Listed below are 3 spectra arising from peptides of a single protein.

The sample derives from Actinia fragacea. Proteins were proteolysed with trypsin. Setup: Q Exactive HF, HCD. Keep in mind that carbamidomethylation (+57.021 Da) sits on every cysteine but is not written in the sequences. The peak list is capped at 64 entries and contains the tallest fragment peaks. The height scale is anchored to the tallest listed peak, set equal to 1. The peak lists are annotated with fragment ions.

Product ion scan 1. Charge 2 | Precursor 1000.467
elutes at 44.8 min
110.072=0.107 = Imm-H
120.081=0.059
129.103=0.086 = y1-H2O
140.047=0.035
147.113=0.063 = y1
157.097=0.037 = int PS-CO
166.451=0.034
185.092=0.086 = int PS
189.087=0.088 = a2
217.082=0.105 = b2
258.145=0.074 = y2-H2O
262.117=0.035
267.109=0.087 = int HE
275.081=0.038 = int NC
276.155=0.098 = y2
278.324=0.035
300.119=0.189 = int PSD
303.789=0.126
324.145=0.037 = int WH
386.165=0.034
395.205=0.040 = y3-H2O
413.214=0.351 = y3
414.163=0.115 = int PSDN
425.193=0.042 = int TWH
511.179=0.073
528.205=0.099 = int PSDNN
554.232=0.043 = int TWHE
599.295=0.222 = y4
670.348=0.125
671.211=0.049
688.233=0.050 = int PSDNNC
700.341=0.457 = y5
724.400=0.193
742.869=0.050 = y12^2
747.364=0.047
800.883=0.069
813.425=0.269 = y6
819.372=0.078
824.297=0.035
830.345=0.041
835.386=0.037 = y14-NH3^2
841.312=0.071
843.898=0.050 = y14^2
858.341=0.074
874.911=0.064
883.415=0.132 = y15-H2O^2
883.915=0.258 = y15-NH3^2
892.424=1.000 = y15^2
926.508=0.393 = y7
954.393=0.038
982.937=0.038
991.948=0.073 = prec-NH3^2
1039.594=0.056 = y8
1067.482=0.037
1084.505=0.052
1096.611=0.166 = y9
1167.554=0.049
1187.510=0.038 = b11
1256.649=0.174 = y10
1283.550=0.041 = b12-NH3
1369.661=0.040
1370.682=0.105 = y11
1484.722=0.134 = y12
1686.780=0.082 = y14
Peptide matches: {"SEPSDNNCGILLTWHEK": "very high, 99%"}

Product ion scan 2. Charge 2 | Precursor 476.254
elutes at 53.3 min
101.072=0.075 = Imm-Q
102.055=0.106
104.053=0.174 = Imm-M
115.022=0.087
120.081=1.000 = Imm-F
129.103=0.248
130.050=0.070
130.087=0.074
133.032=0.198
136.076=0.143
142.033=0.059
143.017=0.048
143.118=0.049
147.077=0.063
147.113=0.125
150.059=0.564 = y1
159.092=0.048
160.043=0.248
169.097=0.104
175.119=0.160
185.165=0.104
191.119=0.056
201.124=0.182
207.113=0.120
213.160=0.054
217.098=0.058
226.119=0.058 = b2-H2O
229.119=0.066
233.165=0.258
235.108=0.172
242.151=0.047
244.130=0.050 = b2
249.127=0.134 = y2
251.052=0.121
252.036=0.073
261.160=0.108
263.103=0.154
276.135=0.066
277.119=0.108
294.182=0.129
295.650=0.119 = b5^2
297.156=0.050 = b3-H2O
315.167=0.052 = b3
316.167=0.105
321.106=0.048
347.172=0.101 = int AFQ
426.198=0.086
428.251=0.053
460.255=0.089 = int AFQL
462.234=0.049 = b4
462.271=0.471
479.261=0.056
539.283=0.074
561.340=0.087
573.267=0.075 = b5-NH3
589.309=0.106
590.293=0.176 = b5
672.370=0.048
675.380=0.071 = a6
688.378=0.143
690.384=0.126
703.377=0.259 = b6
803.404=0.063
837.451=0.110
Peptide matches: {"DKAFQLVM": "very high, 99%"}

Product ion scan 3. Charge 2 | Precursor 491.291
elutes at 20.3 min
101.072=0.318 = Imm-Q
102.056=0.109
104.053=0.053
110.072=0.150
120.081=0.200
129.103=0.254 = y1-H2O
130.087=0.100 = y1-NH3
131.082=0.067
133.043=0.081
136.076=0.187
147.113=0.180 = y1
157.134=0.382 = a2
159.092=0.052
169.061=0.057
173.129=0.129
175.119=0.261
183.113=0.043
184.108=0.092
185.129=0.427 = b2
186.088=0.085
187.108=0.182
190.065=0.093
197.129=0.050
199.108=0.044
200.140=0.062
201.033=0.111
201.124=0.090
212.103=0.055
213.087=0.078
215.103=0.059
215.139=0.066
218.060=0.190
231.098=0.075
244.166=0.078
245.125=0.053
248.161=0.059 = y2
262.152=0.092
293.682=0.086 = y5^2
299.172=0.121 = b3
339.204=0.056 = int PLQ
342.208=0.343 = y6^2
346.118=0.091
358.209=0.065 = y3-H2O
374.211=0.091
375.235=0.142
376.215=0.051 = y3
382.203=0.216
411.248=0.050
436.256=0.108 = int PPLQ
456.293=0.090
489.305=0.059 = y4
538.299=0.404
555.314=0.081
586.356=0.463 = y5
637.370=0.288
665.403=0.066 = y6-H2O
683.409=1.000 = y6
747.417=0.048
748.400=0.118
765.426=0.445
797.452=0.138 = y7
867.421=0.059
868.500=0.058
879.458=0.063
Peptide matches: {"LANPPLQTK": "very high, 99%"}

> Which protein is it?
Actin-related protein 2/3 complex subunit 5 (LOC116303499, A0A6P8IPW5, Actinia tenebrosa).

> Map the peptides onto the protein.
LANPPLQTK (57-65), DKAFQLVM (71-78), SEPSDNNCGILLTWHEK (113-129).

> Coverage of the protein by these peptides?
They cover 20% of the protein, 34 of its 171 residues.